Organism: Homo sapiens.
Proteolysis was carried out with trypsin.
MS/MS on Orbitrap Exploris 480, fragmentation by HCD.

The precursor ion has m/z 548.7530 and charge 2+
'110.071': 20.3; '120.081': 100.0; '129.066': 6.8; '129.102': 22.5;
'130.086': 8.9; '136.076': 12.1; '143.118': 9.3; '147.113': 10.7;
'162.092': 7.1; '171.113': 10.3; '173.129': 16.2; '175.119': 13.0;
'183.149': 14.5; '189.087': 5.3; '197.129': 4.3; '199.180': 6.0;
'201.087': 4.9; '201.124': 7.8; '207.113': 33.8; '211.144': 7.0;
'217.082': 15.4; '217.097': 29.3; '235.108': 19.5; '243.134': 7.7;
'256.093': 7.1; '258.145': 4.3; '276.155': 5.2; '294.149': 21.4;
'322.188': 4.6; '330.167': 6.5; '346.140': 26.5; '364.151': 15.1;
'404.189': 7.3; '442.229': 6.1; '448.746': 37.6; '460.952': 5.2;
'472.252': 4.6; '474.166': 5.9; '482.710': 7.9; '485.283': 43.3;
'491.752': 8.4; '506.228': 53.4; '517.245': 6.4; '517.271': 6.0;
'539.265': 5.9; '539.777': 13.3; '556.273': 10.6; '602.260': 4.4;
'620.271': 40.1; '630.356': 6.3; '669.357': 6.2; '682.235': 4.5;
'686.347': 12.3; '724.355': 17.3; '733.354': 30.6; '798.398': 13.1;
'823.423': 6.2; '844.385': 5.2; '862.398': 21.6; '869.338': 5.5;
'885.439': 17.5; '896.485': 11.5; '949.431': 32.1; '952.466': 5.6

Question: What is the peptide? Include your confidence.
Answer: FSEINPDM[Oxidation]K
Assignment confidence: near certain, 99%
Next best: none

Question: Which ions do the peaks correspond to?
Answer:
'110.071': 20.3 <unknown>; '120.081': 100.0 <immonium F>; '129.066': 6.8 <unknown>; '129.102': 22.5 <y_1-18>;
'130.086': 8.9 <y_1-17>; '136.076': 12.1 <unknown>; '143.118': 9.3 <unknown>; '147.113': 10.7 <y_1>;
'162.092': 7.1 <unknown>; '171.113': 10.3 <unknown>; '173.129': 16.2 <unknown>; '175.119': 13.0 <unknown>;
'183.149': 14.5 <unknown>; '189.087': 5.3 <internal SE-28>; '197.129': 4.3 <unknown>; '199.180': 6.0 <unknown>;
'201.087': 4.9 <unknown>; '201.124': 7.8 <unknown>; '207.113': 33.8 <a_2>; '211.144': 7.0 <unknown>;
'217.082': 15.4 <internal SE>; '217.097': 29.3 <b_2-18>; '235.108': 19.5 <b_2>; '243.134': 7.7 <internal EI>;
'256.093': 7.1 <unknown>; '258.145': 4.3 <unknown>; '276.155': 5.2 <unknown>; '294.149': 21.4 <y_2>;
'322.188': 4.6 <unknown>; '330.167': 6.5 <internal SEI>; '346.140': 26.5 <b_3-18>; '364.151': 15.1 <b_3>;
'404.189': 7.3 <unknown>; '442.229': 6.1 <y_4-64>; '448.746': 37.6 <unknown>; '460.952': 5.2 <unknown>;
'472.252': 4.6 <unknown>; '474.166': 5.9 <internal NPDM[Oxidation]>; '482.710': 7.9 <unknown>; '485.283': 43.3 <unknown>;
'491.752': 8.4 <unknown>; '506.228': 53.4 <y_4>; '517.245': 6.4 <unknown>; '517.271': 6.0 <unknown>;
'539.265': 5.9 <unknown>; '539.777': 13.3 <unknown>; '556.273': 10.6 <y_5-64>; '602.260': 4.4 <y_5-18>;
'620.271': 40.1 <y_5>; '630.356': 6.3 <unknown>; '669.357': 6.2 <y_6-64>; '682.235': 4.5 <unknown>;
'686.347': 12.3 <unknown>; '724.355': 17.3 <unknown>; '733.354': 30.6 <y_6>; '798.398': 13.1 <y_7-64>;
'823.423': 6.2 <unknown>; '844.385': 5.2 <y_7-18>; '862.398': 21.6 <y_7>; '869.338': 5.5 <unknown>;
'885.439': 17.5 <unknown>; '896.485': 11.5 <unknown>; '949.431': 32.1 <y_8>; '952.466': 5.6 <unknown>

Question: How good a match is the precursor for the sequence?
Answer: m/z (calc) = 548.7526; error = +0.7 ppm.

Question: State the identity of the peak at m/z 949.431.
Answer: The ion y_8 gives the peak at m/z 949.431; it corresponds to the last 8 residues (SEINPDMK), charge 1+.

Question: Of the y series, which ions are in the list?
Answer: y1, y2, y4, y5, y6, y7 and y8.

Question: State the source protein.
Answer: Adhesion G protein-coupled receptor E5 (ADGRE5, P48960), residues 722 to 730.